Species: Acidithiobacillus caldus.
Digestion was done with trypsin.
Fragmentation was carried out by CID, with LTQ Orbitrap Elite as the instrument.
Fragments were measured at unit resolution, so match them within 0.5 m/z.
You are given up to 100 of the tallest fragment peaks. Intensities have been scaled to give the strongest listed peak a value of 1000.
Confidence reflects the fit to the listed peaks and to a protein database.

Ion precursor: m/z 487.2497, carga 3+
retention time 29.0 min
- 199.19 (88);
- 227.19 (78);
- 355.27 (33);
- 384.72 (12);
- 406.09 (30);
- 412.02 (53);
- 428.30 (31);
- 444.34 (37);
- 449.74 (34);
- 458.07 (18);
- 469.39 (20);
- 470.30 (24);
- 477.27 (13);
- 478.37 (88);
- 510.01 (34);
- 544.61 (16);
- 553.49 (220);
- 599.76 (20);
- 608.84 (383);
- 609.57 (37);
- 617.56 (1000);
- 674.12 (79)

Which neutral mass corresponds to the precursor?
(m/z − 1.00728) × 3 = 1458.727 Da.

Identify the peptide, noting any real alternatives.
  IIQSYSGGENVHR (0.99)

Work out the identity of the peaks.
{"199.19": "a2", "227.19": "b2", "355.27": "b3", "412.02": "y11 3+", "428.30": "y8 2+", "449.74": "y12 3+", "510.01": "y9 2+", "553.49": "y10 2+", "617.56": "y11 2+", "674.12": "y12 2+"}

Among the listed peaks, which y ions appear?
y8, y9, y10, y11 and y12.